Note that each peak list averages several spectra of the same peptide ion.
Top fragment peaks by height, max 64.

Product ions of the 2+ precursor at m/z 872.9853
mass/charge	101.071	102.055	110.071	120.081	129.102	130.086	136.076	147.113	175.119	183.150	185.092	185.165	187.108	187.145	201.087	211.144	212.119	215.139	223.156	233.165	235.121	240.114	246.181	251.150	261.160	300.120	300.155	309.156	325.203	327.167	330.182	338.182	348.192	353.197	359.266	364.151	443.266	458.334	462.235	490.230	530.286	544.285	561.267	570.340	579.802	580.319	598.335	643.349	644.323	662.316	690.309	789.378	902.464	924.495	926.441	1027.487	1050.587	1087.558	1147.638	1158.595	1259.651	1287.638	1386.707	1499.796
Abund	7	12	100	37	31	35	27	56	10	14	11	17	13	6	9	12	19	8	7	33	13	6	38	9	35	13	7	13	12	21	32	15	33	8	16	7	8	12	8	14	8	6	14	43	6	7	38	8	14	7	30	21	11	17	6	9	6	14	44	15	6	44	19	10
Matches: {"FLSLHPTQYAEVLVK": 0.99}
Elemental formula: C83H129N19O22
Calculated monoisotopic mass: 1743.9560 Da
Backbone bonds with an ion: 11 of 14
Taxon: Escherichia coli
Order taken from the database: F1-L2, L4-H5, T7-Q8
Ion assignments: immonium Q (101.07) | immonium E (102.06) | immonium H (110.07) | immonium F (120.08) | y1-H2O (129.10) | y1-NH3 (130.09) | immonium Y (136.08) | y1 (147.11) | internal-AE (201.09) | internal-LH-CO (223.16) | a2 (233.17) | internal-HP (235.12) | y2 (246.18) | internal-LH (251.15) | b2 (261.16) | internal-AEV (300.16) | internal-PTQ-H2O (309.16) | internal-PTQ (327.17) | b3-H2O (330.18) | internal-SLH (338.18) | b3 (348.19) | y3 (359.27) | internal-YAE (364.15) | b4-H2O (443.27) | y4 (458.33) | internal-PTQY (490.23) | b9²⁺ (544.29) | internal-PTQYA (561.27) | a5 (570.34) | b10²⁺ (579.80) | b5 (598.34) | b11²⁺ (644.32) | internal-PTQYAE (690.31) | b8 (924.50) | y9 (1050.59) | b9 (1087.56) | y10 (1147.64) | b10 (1158.60) | a11 (1259.65) | b11 (1287.64) | b12 (1386.71) | b13 (1499.80)

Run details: Sample organism: Escherichia coli. These are HCD spectra.